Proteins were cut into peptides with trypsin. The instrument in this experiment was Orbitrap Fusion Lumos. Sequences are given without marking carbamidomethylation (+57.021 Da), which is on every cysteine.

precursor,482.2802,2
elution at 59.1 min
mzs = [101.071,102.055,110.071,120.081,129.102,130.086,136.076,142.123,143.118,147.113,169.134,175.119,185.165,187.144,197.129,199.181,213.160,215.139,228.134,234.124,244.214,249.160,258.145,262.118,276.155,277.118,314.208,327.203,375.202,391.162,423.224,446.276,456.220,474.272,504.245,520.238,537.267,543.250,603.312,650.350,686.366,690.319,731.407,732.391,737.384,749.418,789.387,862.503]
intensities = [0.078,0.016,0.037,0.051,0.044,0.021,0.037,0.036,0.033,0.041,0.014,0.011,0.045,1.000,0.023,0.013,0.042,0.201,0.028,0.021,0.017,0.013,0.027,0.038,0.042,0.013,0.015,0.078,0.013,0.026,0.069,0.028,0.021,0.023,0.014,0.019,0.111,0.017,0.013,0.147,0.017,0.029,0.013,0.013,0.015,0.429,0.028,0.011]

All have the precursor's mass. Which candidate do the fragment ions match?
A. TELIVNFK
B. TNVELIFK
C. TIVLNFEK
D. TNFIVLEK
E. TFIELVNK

TIVLNFEK, labeled C.

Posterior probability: 0.99
Annotation:
147.11  y1
276.16  y2
423.22  y3
537.27  y4
650.35  y5
749.42  y6
862.50  y7
215.14  b2
314.21  b3
129.10  y1-H2O
130.09  y1-NH3
258.15  y2-H2O
520.24  y4-NH3
731.41  y6-H2O
732.39  y6-NH3
197.13  b2-H2O
187.14  a2
185.17  internal IV-CO
213.16  internal IV
228.13  internal LN
234.12  internal NF-CO
262.12  internal NF
277.12  internal FE
327.20  internal VLN
375.20  internal LNF
391.16  internal NFE
474.27  internal VLNF
504.25  internal LNFE
102.06  Imm-E
120.08  Imm-F
Apparently also in the isolation window: LPGHFGTVNTIVFSHDGK (4+, m/z 482.25): y4 456.22, y5 543.25, y6 690.32, y7 789.39